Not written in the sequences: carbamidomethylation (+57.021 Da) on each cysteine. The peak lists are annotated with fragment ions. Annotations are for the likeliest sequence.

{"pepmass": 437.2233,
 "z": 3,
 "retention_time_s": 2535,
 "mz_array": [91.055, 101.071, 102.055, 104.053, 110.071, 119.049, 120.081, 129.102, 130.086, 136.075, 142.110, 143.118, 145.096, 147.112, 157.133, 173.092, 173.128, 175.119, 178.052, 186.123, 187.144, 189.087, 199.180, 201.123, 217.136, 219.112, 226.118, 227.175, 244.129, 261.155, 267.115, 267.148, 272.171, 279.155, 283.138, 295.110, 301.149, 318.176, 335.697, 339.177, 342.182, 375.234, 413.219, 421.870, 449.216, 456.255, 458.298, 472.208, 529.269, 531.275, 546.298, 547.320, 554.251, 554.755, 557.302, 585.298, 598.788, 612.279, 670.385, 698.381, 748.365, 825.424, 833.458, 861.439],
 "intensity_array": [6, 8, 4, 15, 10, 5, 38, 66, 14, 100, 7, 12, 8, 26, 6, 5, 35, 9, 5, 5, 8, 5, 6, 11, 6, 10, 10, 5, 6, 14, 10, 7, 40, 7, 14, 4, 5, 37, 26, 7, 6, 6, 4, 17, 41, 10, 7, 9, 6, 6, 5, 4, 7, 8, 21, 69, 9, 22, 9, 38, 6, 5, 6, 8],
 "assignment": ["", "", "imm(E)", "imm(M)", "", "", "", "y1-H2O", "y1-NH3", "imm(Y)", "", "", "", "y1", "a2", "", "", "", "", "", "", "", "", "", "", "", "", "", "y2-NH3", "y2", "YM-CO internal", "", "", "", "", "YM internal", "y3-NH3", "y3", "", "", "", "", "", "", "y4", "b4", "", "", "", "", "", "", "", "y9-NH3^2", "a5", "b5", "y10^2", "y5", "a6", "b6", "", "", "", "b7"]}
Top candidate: LARDELYMGNK [0.99]
Mods: none
Calculated monoisotopic mass: 1308.6496 Da
Share of listed intensity explained: 57%
Observed mass: 1308.648 Da
Residues the ladder does not order: A2-D4

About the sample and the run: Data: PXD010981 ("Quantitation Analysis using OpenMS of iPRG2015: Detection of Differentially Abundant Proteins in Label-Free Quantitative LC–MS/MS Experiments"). Sample: Saccharomyces cerevisiae. Conditions of this sample: strain: S288c (ATCC 204508); material: tryptic digest of whole cells with spiked-in protein digests; spike-in mixture: sample 1. Digestion protease: trypsin. The fragmentation method was HCD, and the measurements were made on Q Exactive.